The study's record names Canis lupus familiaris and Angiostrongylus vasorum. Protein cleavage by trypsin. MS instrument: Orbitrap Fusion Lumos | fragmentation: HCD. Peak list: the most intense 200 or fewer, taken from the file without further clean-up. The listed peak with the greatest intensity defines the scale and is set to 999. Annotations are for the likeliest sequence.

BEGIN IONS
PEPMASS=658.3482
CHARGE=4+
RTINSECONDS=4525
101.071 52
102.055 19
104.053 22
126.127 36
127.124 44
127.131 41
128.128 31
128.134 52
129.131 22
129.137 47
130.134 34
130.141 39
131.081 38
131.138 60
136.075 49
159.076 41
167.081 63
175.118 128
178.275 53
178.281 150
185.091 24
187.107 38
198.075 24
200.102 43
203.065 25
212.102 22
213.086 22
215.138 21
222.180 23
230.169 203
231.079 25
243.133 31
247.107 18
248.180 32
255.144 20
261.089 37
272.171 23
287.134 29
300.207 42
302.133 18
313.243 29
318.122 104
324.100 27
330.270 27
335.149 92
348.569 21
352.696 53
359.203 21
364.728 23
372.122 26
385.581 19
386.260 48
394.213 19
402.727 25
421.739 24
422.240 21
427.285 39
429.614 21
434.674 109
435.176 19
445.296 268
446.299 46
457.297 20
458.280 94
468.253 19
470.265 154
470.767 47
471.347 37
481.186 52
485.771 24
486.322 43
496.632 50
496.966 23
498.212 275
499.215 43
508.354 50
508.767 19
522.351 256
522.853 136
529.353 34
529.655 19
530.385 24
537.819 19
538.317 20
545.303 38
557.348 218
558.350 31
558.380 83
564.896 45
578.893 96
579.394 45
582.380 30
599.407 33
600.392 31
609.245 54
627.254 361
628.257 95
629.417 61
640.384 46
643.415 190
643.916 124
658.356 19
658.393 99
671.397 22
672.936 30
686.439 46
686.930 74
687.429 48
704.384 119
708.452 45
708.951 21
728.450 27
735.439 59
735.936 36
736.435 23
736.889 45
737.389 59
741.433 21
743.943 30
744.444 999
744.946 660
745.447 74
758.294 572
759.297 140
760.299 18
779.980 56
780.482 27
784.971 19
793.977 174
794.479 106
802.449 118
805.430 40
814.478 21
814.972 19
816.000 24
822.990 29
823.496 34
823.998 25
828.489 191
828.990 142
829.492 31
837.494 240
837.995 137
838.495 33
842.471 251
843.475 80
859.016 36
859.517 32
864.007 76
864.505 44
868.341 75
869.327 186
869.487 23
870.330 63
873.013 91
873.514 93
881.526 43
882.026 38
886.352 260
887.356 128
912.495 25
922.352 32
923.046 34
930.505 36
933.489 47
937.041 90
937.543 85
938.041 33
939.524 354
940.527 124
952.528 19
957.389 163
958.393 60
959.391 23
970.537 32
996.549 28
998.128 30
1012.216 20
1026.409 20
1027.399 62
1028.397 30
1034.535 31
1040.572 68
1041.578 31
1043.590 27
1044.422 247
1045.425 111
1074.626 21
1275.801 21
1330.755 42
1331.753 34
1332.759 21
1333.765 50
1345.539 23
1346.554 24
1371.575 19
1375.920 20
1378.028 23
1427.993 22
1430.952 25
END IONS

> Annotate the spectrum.
175.118 = y1 +R | 335.149 = y2 +C(cam) | 498.212 = y3 +Y | 627.254 = y4 +E | 758.294 = y5 +M | 886.352 = y6 +Q | 957.389 = y7 +A | 1044.422 = y8 +S | 1345.539 = y11 +SDV | 445.296 = b2 +SK(tmt) | 558.380 = b3 +I | 686.439 = b4 +Q | 522.351 = b5 2+ +K(tmt) | 348.569 = b5 3+ | 578.893 = b6 2+ +L | 643.415 = b7 2+ +E | 686.930 = b8 2+ +S | 744.444 = b9 2+ +D | 496.632 = b9 3+ | 793.977 = b10 2+ +V | 529.655 = b10 3+ | 837.494 = b11 2+ +S | 873.013 = b12 2+ +A | 937.041 = b13 2+ +Q | 318.122 = y2-NH3 | 481.186 = y3-NH3 | 609.245 = y4-H2O | 868.341 = y6-H2O | 869.327 = y6-NH3 | 434.674 = y6-H2O 2+ | 1026.409 = y8-H2O | 1027.399 = y8-NH3 | 427.285 = b2-H2O | 735.439 = b9-H2O 2+ | 784.971 = b10-H2O 2+ | 828.489 = b11-H2O 2+ | 864.007 = b12-H2O 2+ | 530.385 = a3 | 131.081 = internal-SA-CO | 159.076 = internal-SA | 187.107 = internal-VS | 200.102 = internal-AQ | 203.065 = internal-SD | 215.138 = internal-LE-CO | 243.133 = internal-LE | 261.089 = internal-ME | 287.134 = internal-SAQ | 302.133 = internal-SDV | 324.100 = internal-YC(cam) | 471.347 = internal-K(tmt)I | 486.322 = internal-QK(tmt) | 582.380 = internal-K(tmt)LE-H2O | 599.407 = internal-K(tmt)IQ | 600.392 = internal-K(tmt)LE | 728.450 = internal-QK(tmt)LE | 101.071 = Imm-Q | 102.055 = Imm-E | 104.053 = Imm-M | 136.075 = Imm-Y | 230.169 = cleaved tag | 126.127 = tag reporter | 127.124 = tag reporter | 127.131 = tag reporter | 128.128 = tag reporter | 128.134 = tag reporter | 129.131 = tag reporter | 129.137 = tag reporter | 130.134 = tag reporter | 130.141 = tag reporter | 131.138 = tag reporter | 435.176 = y6-H2O 2+ iso1 | 446.299 = b2 iso1 | 496.966 = b9 3+ iso1 | 499.215 = y3 iso1 | 522.853 = b5 2+ iso1 | 579.394 = b6 2+ iso1 | 628.257 = y4 iso1 | 643.916 = b7 2+ iso1 | 687.429 = b8 2+ iso1 | 735.936 = b9-H2O 2+ iso1 | 736.435 = b9-H2O 2+ iso2 | 744.946 = b9 2+ iso1 | 745.447 = b9 2+ iso2 | 759.297 = y5 iso1 | 760.299 = y5 iso2 | 794.479 = b10 2+ iso1 | 828.990 = b11-H2O 2+ iso1 | 829.492 = b11-H2O 2+ iso2 | 837.995 = b11 2+ iso1 | 838.495 = b11 2+ iso2 | 864.505 = b12-H2O 2+ iso1 | 870.330 = y6-NH3 iso1 | 873.514 = b12 2+ iso1 | 887.356 = y6 iso1 | 937.543 = b13 2+ iso1 | 938.041 = b13 2+ iso2 | 958.393 = y7 iso1 | 959.391 = y7 iso2 | 1028.397 = y8-NH3 iso1 | 1045.425 = y8 iso1

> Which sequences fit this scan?
SK(tmt)IQK(tmt)LESDVSAQMEYC(cam)R [secure]

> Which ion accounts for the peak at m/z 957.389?
Identity of m/z 957.389: y7 - the last 7 residues (AQMEYCR), charge 1+.

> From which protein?
Fibrinogen beta chain (A0A8C0RFP0, Canis lupus), residues 211 to 228; number of other genes with the same peptide: 2.

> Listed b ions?
b2, b3, b4, b5, b6, b7, b8, b9, b10, b11, b12 and b13.

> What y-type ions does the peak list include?
y1, y2, y3, y4, y5, y6, y7, y8 and y11.